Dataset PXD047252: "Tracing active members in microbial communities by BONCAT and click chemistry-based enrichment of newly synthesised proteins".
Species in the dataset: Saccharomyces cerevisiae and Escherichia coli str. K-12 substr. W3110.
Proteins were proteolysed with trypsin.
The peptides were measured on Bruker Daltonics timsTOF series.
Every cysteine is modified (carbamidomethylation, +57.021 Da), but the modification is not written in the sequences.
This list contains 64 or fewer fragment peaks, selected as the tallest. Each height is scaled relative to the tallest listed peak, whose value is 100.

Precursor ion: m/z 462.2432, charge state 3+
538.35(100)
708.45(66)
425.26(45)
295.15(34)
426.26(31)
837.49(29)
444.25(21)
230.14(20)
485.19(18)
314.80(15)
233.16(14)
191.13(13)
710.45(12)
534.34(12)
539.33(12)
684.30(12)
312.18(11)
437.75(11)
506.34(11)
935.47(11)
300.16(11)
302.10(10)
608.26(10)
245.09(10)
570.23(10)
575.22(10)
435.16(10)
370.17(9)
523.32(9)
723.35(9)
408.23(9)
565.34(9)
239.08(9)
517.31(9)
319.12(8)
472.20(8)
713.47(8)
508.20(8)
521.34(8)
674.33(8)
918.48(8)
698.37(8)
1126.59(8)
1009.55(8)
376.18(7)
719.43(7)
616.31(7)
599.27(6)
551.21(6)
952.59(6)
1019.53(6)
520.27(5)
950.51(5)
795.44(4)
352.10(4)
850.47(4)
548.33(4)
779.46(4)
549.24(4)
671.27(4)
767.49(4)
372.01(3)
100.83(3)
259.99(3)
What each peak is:
233.16	a2
295.15	y2-17
300.16	internal-EGI
302.10	internal-GDE
312.18	y2
376.18	b3
408.23	y3-17
425.26	y3
538.35	y4
708.45	y6
837.49	y7
1009.55	y9
Proposed peptide: FIDGDEGILLHR
Certainty: 0.99
Next best: none
Modified residues: none | Share of listed intensity explained: 43% | Cleavages seen: 6 of 11 | From protein: Citrate synthase (gltA, P0ABH7) | Position in protein: 59-70 | Precursor neutral mass: 1383.708 Da | Termini: one end was not made by the enzyme | Order not fixed by the main ion series: F1-D3, G4-D5, G7-I8, H11-R12